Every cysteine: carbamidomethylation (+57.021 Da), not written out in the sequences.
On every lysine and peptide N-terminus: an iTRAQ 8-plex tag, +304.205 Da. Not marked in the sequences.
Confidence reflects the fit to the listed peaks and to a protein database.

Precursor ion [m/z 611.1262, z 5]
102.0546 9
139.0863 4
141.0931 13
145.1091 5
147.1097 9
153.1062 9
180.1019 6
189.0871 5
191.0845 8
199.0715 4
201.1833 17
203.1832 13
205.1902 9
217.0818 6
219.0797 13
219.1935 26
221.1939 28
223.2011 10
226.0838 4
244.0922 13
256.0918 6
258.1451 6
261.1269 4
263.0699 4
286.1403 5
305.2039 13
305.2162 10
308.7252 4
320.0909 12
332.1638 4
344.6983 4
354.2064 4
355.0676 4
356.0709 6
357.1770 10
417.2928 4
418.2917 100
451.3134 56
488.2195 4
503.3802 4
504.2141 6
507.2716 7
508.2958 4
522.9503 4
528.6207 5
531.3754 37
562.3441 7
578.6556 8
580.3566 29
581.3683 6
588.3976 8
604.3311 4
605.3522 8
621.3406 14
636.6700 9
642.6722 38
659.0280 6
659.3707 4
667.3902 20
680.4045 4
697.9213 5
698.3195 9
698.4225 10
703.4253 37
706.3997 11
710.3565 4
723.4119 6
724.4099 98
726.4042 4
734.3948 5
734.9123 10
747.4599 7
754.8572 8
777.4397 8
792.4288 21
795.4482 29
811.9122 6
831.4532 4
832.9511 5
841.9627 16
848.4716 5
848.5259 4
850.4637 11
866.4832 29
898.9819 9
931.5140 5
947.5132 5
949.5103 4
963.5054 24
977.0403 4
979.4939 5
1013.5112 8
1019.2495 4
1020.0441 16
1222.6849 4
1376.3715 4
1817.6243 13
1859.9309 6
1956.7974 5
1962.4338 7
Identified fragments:
ion	m/z
immonium E	102.0546
int(SE-CO)	189.0871
int(M[+15.9949]A-CO)	191.0845
int(SE-H2O)	199.0715
int(SE)	217.0818
int(M[+15.9949]A)	219.0797
int(NE-H2O)	226.0838
int(NE)	244.0922
int(LM[+15.9949])	261.1269
int(DM[+15.9949])	263.0699
int(IGD)	286.1403
cleaved tag	305.2162
int(GDM[+15.9949])	320.0909
int(LM[+15.9949]A)	332.1638
int(NEL)	357.1770
b_1	418.2917
y_1	451.3134
a_2	503.3802
int(NELM[+15.9949])	504.2141
b_2	531.3754
y_2-H2O	562.3441
y_2	580.3566
y_2 iso1	581.3683
b_3	588.3976
int(GKD)	605.3522
y_3	667.3902
b_4	703.4253
y_4-H2O	706.3997
y_4	724.4099
b_8-NH3²⁺	726.4042
int(EGKD)	734.3948
b_8²⁺	734.9123
y_5-H2O	777.4397
b_9²⁺	792.4288
y_5	795.4482
b_10-H2O²⁺	832.9511
b_10²⁺	841.9627
y_6-H2O	848.4716
b_5	850.4637
y_6	866.4832
b_11²⁺	898.9819
y_7-CH4SO	949.5103
b_12²⁺	963.5054
b_6	979.4939
y_7	1013.5112
b_13²⁺	1020.0441
Sequence: LIGDM[+15.9949]EGKDVNELM[+15.9949]AAGSEK - 0.99
Mass error: -2.8 ppm | Residues whose order the peaks leave open: G7-K8

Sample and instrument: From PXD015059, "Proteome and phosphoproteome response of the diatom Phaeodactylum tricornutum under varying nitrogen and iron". Taxon: Phaeodactylum tricornutum. Sample details: material: cells; fraction: fraction 2. These spectra were measured on LTQ Orbitrap Velos.